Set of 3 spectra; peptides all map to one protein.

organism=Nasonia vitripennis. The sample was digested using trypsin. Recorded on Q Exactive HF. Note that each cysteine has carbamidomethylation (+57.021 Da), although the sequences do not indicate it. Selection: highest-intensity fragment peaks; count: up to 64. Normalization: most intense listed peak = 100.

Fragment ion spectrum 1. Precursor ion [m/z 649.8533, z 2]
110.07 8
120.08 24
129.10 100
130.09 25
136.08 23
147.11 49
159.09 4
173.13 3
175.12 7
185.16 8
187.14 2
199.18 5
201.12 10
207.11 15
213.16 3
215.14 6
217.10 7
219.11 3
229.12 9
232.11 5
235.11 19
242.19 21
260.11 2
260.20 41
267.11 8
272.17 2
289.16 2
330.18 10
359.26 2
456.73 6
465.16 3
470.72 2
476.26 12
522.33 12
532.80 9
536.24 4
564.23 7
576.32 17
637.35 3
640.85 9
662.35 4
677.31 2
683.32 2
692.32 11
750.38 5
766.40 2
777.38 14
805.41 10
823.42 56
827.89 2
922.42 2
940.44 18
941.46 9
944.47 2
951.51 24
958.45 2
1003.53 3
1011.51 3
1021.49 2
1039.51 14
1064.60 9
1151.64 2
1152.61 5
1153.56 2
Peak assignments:
- y1, 147.11
- y2, 260.20
- y3, 359.26
- y4, 522.33
- y5, 637.35
- y6, 766.40
- y7, 823.42
- y8, 951.51
- y8^2, 476.26
- y9, 1064.60
- y9^2, 532.80
- y10, 1151.64
- y10^2, 576.32
- b2, 235.11
- b6, 662.35
- b7, 777.38
- b8, 940.44
- b8^2, 470.72
- b9, 1039.51
- y1-H2O, 129.10
- y1-NH3, 130.09
- y2-H2O, 242.19
- y7-H2O, 805.41
- b2-H2O, 217.10
- b3-H2O, 330.18
- b8-H2O, 922.42
- b9-H2O, 1021.49
- a2, 207.11
- a9, 1011.51
- prec-H2O^2, 640.85
- SL-CO internal, 173.13
- VL-CO internal, 185.16
- SL internal, 201.12
- VL internal, 213.16
- GEDY internal, 465.16
- F immonium, 120.08
- Y immonium, 136.08
Best match: FSLKGEDYVLK - 0.99

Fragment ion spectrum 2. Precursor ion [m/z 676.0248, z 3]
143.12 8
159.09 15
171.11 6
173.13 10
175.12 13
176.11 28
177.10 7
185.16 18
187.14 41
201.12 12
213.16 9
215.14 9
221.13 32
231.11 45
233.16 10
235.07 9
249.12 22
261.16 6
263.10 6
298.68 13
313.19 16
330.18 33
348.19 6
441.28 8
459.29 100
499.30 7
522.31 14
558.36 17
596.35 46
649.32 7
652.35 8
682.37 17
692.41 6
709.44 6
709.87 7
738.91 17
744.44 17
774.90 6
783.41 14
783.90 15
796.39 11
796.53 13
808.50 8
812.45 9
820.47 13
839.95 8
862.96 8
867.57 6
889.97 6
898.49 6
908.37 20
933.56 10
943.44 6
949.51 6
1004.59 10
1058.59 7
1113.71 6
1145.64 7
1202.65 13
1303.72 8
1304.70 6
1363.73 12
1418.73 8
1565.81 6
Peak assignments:
- y4, 459.29
- y5, 558.36
- y6, 744.44
- y9, 1058.59
- y10, 1145.64
- y11, 1202.65
- y12, 1303.72
- y12^2, 652.35
- y13, 1418.73
- y13^2, 709.87
- y14, 1565.81
- y14^2, 783.41
- y15^2, 839.95
- b2, 249.12
- b3, 348.19
- y4-H2O, 441.28
- y14-NH3^2, 774.90
- b2-H2O, 231.11
- b3-H2O, 330.18
- a2, 221.13
- TV-CO internal, 173.13
- VI-CO internal, 185.16
- TV internal, 201.12
- VI internal, 213.16
- IF-CO internal, 233.16
- IF internal, 261.16
- FD internal, 263.10
- PSK internal, 313.19
- W immonium, 159.09
Best match: FTVIFDTGSSNLWVPSKK - 0.99

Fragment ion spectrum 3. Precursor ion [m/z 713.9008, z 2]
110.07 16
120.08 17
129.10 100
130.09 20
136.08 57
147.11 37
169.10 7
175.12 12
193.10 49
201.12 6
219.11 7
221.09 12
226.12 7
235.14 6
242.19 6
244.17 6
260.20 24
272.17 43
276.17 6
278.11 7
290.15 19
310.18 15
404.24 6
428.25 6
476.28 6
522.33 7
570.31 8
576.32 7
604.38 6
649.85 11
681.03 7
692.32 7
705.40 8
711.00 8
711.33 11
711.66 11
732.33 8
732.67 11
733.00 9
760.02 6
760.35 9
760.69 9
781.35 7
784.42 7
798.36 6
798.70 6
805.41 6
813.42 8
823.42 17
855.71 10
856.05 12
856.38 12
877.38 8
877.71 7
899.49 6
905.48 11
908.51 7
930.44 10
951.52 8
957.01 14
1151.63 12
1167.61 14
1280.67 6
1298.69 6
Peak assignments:
- y1, 147.11
- y2, 260.20
- y4, 522.33
- y7, 823.42
- y8, 951.52
- y10, 1151.63
- y10^2, 576.32
- y11, 1298.69
- y11^2, 649.85
- b2, 276.17
- b4, 476.28
- b5, 604.38
- b8, 905.48
- b10, 1167.61
- b11, 1280.67
- y1-H2O, 129.10
- y1-NH3, 130.09
- y2-H2O, 242.19
- y7-H2O, 805.41
- LKGE internal, 428.25
- F immonium, 120.08
- Y immonium, 136.08
Best match: KFSLKGEDYVLK - 0.99

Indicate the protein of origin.
Peptidase A1 domain-containing protein (100114169, A0A7M7G1X4).

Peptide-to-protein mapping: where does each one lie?
FTVIFDTGSSNLWVPSKK (78-95), KFSLKGEDYVLK (320-331), FSLKGEDYVLK (321-331).

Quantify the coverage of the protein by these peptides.
30 out of 384 residues (8%).